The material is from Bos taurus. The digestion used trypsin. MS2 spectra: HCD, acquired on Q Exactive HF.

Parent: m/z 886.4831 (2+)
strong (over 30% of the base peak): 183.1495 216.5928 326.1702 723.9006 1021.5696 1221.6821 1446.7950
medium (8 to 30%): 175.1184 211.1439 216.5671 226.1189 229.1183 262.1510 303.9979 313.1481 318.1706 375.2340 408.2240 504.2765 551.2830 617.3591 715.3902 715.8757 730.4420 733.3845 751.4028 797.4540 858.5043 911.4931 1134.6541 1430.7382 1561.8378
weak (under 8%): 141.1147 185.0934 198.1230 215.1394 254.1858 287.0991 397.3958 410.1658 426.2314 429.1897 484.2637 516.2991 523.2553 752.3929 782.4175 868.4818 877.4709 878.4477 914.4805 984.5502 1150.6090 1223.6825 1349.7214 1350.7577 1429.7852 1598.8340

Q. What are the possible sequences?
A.
1. PLDPQSIYQLIEISR (99%)

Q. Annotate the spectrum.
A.
b(3): 326.1702
y(12): 1446.7950
y(8): 1021.5696
y(12)(2+): 723.9006
y(10): 1221.6821
a(2): 183.1495
internal PQ: 226.1189
y(13): 1561.8378
y(9): 1134.6541
y(7): 858.5043
y(4): 504.2765
b(2): 211.1439
y(5): 617.3591
y(6): 730.4420
y(3): 375.2340
y(2): 262.1510
y(12)-NH3(2+): 715.3902
y(1): 175.1184
b(7)-H2O: 733.3845
b(7): 751.4028
b(5): 551.2830
internal LD: 229.1183
internal PQS: 313.1481
internal PQSI: 426.2314
parent-H2O(2+): 877.4709
y(12)-NH3: 1429.7852
internal PQ-CO: 198.1230

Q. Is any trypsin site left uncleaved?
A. No, none.